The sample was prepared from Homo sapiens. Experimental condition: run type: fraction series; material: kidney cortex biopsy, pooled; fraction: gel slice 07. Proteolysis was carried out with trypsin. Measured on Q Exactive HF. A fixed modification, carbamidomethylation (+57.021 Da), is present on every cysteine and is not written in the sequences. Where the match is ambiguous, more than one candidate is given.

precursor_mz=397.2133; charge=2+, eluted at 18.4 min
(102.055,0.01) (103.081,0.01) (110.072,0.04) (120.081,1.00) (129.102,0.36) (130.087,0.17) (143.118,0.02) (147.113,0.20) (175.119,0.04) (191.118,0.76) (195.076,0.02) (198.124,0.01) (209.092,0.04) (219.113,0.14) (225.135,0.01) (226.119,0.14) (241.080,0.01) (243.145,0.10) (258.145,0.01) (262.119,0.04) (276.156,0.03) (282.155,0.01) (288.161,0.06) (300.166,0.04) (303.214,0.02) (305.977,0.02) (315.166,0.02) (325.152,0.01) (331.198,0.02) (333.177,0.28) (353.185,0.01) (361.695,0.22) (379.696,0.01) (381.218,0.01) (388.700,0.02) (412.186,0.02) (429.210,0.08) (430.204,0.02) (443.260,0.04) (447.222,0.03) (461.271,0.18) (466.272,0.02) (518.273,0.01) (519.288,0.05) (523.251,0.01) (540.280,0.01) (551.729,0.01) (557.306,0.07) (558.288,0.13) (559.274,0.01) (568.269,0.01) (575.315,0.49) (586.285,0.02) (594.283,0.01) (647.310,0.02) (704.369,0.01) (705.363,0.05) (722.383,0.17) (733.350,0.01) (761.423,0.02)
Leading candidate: AFNKGEK (99%)
Mods: none
Chemical formula: C35H56N10O11
Theoretical neutral mass: 792.4130 Da
Precursor mass error: -1.2 ppm
Intensity explained: 87%
Bonds covered: 6 of 6
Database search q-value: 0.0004
Protein match: Integrin beta-1 (ITGB1, P05556)
Protein positions: 651-657
Protein's organism: Homo sapiens
Neutral mass: 792.412 Da
Stretches of unproven order: none
Fragment annotation: y1 (147.113), y2 (276.156), y3 (333.177), y4 (461.271), y5 (575.315), y5²⁺ (288.161), y6 (722.383), y6²⁺ (361.695), b2 (219.113), b5 (518.273), b6 (647.310), y1-H2O (129.102), y1-NH3 (130.087), y2-H2O (258.145), y3-H2O (315.166), y4-H2O (443.260), y5-H2O (557.306), y5-NH3 (558.288), y6-H2O (704.369), y6-NH3 (705.363), y6-NH3²⁺ (353.185), a2 (191.118), p-NH3²⁺ (388.700), internal NK (243.145), internal FN (262.119), internal NKG (300.166), internal NKGE (429.210), immonium E (102.055), immonium F (120.081)